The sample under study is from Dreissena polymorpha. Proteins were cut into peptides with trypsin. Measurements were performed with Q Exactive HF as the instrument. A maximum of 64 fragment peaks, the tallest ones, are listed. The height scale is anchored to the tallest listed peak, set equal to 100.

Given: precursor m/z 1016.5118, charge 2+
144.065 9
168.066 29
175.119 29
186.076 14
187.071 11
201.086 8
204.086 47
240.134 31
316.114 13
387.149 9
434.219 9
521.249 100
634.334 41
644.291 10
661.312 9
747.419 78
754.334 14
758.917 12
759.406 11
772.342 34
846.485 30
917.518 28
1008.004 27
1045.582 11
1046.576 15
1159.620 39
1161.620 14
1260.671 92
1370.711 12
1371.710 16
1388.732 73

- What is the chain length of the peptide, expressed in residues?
  18 residues long.

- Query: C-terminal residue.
  R = arginine.

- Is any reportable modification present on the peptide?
  No modifications to list.

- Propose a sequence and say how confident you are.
  #1 AEGEEKQTNQAVLISMQR	near certain

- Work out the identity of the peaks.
  175.119 -> y1 | 187.071 -> int(EG) | 201.086 -> b2 | 316.114 -> int(EGE) | 387.149 -> b4 | 434.219 -> y3 | 521.249 -> y4 | 634.334 -> y5 | 644.291 -> b6 | 747.419 -> y6 | 754.334 -> b7-H2O | 758.917 -> y13^2 | 772.342 -> b7 | 846.485 -> y7 | 917.518 -> y8 | 1008.004 -> p-NH3^2 | 1045.582 -> y9 | 1159.620 -> y10 | 1260.671 -> y11 | 1370.711 -> y12-H2O | 1371.710 -> y12-NH3 | 1388.732 -> y12

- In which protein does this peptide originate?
  Uncharacterized protein (DPMN_108715, A0A9D4K9F4), residues 925 to 942.

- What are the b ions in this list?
  b2, b4, b6 and b7.